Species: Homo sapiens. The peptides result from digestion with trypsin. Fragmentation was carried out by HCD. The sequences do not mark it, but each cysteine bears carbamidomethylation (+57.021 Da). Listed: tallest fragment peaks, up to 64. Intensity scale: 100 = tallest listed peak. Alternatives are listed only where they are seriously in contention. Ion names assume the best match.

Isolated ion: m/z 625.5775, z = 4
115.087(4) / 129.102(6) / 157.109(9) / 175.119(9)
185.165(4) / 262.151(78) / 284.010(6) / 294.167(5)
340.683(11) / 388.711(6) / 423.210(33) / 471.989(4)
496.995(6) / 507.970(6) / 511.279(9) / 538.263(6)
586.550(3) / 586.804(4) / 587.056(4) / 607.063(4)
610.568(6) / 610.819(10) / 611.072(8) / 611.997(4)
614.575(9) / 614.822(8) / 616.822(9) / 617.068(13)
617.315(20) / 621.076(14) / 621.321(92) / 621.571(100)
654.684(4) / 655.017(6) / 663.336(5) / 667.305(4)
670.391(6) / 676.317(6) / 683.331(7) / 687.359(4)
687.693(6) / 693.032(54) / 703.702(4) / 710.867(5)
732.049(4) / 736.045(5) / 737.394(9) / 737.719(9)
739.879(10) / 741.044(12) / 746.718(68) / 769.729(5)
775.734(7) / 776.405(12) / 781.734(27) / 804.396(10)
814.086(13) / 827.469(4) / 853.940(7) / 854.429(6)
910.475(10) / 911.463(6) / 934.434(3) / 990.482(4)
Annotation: 157.109 y(1)-H2O | 175.119 y(1) | 262.151 y(2) | 294.167 b(2) | 340.683 b(5)^2 | 388.711 b(6)-NH3^2 | 423.210 b(3) | 511.279 b(8)^2 | 538.263 y(4) | 586.550 y(19)^4 | 586.804 y(19)^4 iso1 | 587.056 y(19)^4 iso2 | 616.822 b(10)-NH3^2 | 621.076 prec-H2O^4 | 621.321 prec-NH3^4 | 621.571 prec-NH3^4 iso1 | 654.684 b(16)^3 | 655.017 b(16)^3 iso1 | 663.336 b(5)-NH3 | 667.305 y(5) | 683.331 y(11)^2 | 693.032 y(17)^3 | 703.702 b(17)^3 | 710.867 b(12)^2 | 736.045 y(18)^3 | 739.879 y(12)^2 | 746.718 b(18)^3 | 775.734 b(19)^3 | 776.405 b(6)-NH3 | 781.734 y(19)^3 | 804.396 y(13)^2 | 853.940 y(14)^2 | 910.475 y(15)^2 | 934.434 y(7)-NH3
Proposed peptide: RHETRLVEIDNGKQREFESR - near certain
Molecular formula: C104H171N37O35
Calculated monoisotopic mass: 2498.2738 Da
Matched intensity: 75%
Source protein: Prelamin-A/C (LMNA, P02545)
Position in protein: 221-240
Measured neutral mass: 2498.281 Da
Order not fixed by the main ion series: T4-R5, D10-G12, K13-R15